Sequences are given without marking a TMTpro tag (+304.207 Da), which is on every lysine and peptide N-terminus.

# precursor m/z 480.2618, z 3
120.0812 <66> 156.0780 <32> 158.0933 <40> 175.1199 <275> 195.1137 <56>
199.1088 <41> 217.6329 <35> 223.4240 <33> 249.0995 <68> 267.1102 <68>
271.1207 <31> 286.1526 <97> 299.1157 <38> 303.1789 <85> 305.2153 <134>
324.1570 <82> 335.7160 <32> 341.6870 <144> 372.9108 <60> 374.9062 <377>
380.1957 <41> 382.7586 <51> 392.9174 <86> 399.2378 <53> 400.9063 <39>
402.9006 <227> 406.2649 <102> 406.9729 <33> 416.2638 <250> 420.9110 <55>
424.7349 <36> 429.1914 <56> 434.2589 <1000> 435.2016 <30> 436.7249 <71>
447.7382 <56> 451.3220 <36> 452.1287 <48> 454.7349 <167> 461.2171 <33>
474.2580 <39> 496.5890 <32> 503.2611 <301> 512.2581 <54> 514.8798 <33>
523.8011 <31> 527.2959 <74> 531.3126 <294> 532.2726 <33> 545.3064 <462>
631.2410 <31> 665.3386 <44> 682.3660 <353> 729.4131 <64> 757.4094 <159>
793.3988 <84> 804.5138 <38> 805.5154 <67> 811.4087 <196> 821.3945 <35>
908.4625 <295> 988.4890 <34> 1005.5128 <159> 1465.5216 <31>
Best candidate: EPPEHELQR [99%]
Chemical formula: C56[13C]7H100N16[15N]2O20
Monoisotopic mass: 1437.7537 Da
Explained intensity: 74%
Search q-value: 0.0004
From protein: Retinitis pigmentosa 9 protein homolog (rp9, P97762)
Observed mass: 1437.764 Da
Assignments:
- 158.0933: y_1-NH3
- 175.1199: y_1
- 195.1137: int. PP
- 249.0995: int. EH-H2O
- 267.1102: int. EH
- 286.1526: y_2-NH3
- 303.1789: y_2
- 305.2153: whole tag
- 324.1570: int. PPE
- 341.6870: y_5^2
- 380.1957: int. HEL
- 399.2378: y_3-NH3
- 406.2649: a_1
- 416.2638: y_3
- 434.2589: b_1
- 447.7382: b_5^2
- 454.7349: y_7^2
- 461.2171: int. PPEH
- 474.2580: p-H2O^3
- 503.2611: y_8^2
- 512.2581: b_6^2
- 527.2959: y_4-H2O
- 531.3126: b_2
- 545.3064: y_4
- 665.3386: y_5-NH3
- 682.3660: y_5
- 729.4131: a_4
- 757.4094: b_4
- 793.3988: y_6-H2O
- 811.4087: y_6
- 908.4625: y_7
- 988.4890: y_8-NH3
- 1005.5128: y_8

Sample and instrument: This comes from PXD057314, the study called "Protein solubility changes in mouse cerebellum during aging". In terms of species, the sample is from Mus musculus. Experimental condition: run type: fraction series; material: cerebellum; fraction: 20. Digestion enzyme: trypsin. Spectra were acquired by HCD fragmentation; the instrument was Orbitrap Exploris 480.